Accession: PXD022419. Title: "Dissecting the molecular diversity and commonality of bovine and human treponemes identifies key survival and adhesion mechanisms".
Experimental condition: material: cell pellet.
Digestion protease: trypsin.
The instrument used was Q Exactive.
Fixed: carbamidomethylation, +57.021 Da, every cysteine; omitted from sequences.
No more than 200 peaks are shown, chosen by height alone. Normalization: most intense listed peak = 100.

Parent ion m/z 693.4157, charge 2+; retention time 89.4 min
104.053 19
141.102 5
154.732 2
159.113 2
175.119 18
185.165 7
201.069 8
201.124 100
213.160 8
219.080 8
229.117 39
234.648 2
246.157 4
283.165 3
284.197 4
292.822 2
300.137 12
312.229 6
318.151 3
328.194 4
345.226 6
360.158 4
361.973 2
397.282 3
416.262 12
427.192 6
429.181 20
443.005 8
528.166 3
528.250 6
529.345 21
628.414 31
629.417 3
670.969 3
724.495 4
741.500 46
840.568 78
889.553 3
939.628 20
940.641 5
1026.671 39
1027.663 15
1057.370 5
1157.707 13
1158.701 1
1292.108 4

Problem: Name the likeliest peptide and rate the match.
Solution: DIMSVVLVIAVAR - secure, 99%

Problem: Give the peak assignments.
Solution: a2 = 201.124; y8 = 840.568; y7 = 741.500; b2 = 229.117; y10 = 1026.671; y6 = 628.414; y5 = 529.345; y9 = 939.628; b4-H2O = 429.181; M immonium = 104.053; y1 = 175.119; y11 = 1157.707; int(MSV-H2O) = 300.137; y4 = 416.262; int(MS-H2O) = 201.069; int(MS) = 219.080; int(VL) = 213.160; int(VL-CO) = 185.165; int(VVL) = 312.229; b5-H2O = 528.250; y3 = 345.226; y3-NH3 = 328.194; int(VIA) = 284.197; y2 = 246.157; b3 = 360.158; int(LVIA) = 397.282; int(MSV) = 318.151; y6 13C = 629.417; y11 13C = 1158.701

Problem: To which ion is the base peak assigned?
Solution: The signal at m/z 201.124 corresponds to a2, namely the first 2 residues (DI), charge 1+, minus CO.